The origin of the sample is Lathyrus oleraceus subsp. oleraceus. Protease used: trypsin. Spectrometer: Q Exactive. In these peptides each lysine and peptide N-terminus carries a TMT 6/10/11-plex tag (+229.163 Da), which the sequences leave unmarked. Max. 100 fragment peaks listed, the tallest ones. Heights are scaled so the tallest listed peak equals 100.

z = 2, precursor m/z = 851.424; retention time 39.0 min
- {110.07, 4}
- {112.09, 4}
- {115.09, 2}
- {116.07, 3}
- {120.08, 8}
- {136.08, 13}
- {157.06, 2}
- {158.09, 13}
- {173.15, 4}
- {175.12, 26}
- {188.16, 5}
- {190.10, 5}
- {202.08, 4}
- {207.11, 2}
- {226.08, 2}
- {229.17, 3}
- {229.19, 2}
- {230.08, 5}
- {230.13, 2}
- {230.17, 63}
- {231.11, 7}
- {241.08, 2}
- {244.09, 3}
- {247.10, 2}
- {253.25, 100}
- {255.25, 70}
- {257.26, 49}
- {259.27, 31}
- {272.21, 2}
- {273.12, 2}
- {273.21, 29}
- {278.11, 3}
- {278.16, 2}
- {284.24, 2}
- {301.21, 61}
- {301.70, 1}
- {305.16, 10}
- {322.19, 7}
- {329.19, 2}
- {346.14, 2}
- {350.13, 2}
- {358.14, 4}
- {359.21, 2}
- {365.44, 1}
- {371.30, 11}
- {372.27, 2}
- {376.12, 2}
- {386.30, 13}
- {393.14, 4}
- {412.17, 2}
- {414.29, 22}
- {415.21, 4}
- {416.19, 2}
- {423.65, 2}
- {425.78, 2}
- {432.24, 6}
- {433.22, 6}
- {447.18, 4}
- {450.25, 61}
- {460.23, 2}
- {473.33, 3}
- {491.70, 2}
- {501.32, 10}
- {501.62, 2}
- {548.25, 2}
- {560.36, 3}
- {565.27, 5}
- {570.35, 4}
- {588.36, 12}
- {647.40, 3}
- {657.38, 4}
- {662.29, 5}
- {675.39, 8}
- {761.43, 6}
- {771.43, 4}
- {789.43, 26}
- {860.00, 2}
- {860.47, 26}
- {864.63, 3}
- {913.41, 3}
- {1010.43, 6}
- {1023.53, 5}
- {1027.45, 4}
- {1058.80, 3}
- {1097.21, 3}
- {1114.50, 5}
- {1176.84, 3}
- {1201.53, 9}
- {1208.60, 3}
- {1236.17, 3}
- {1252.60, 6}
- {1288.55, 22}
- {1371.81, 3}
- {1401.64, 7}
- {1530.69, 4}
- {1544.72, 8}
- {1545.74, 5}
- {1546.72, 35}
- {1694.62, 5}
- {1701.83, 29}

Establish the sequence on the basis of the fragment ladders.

The precursor appears at m/z 851.424 with charge 2+; its neutral mass is 1700.833 Da.

The y ladder begins at 19.018 (water plus a proton) and is read from the C-terminus:
y1 175.12: +156.10 = R
y2 322.19: +147.07 = F
y3 450.25: +128.06 = Q
y4 565.27: +115.02 = D
y(n) 913.41: +348.14 = a gap (residues unknown)
y(n) 1027.45: +114.04 = N
y(n) 1114.50: +87.05 = S
y(n) 1201.53: +87.03 = S
y(n) 1288.55: +87.02 = S
y(n) 1401.64: +113.09 = L/I
What remains between the final y ion and the whole peptide (MH+)? 300.20 = A with the terminal +229.16

From a start of one proton (1.007), the b ions read from the N-terminal end:
b1 301.21: +300.20 = A with the terminal +229.16
b2 414.29: +113.08 = L/I
b3 501.32: +87.03 = S
b4 588.36: +87.04 = S
b5 675.39: +87.03 = S
b6 789.43: +114.04 = N
b7 860.47: +71.04 = A
b8 1023.53: +163.06 = Y
b10 1252.60: +229.07 = a gap that could be D + N
Last b ion to whole peptide (MH+, less water): 431.23 = a gap (residues unknown)

From b 1023.53, y 565.27 and the neutral mass: 114.05 = N

The peptide AISSSNAYNDQFR is the match, with a theoretical mass of 1700.832 Da. These steps cannot tell L from I.

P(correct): 99%
Ions assigned: 112.09 = R-NH3 immonium, 120.08 = F immonium, 136.08 = Y immonium, 158.09 = y_1-NH3, 175.12 = y_1, 202.08 = internal SN, 230.08 = internal ND, 230.17 = whole tag, 244.09 = internal DQ, 273.12 = internal SNA, 273.21 = a_1, 278.11 = internal YN, 301.21 = b_1, 305.16 = y_2-NH3, 322.19 = y_2, 358.14 = internal NDQ, 386.30 = a_2, 393.14 = internal YND, 414.29 = b_2, 432.24 = y_3-H2O, 433.22 = y_3-NH3, 450.25 = y_3, 473.33 = a_3, 501.32 = b_3, 548.25 = y_4-NH3, 560.36 = a_4, 565.27 = y_4, 570.35 = b_4-H2O, 588.36 = b_4, 647.40 = a_5, 657.38 = b_5-H2O, 662.29 = y_5-NH3, 675.39 = b_5, 761.43 = a_6, 771.43 = b_6-H2O, 789.43 = b_6, 860.47 = b_7, 913.41 = y_7, 1010.43 = y_8-NH3, 1023.53 = b_8, 1027.45 = y_8, 1114.50 = y_9, 1201.53 = y_10, 1252.60 = b_10, 1288.55 = y_11, 1401.64 = y_12, 1701.83 = precursor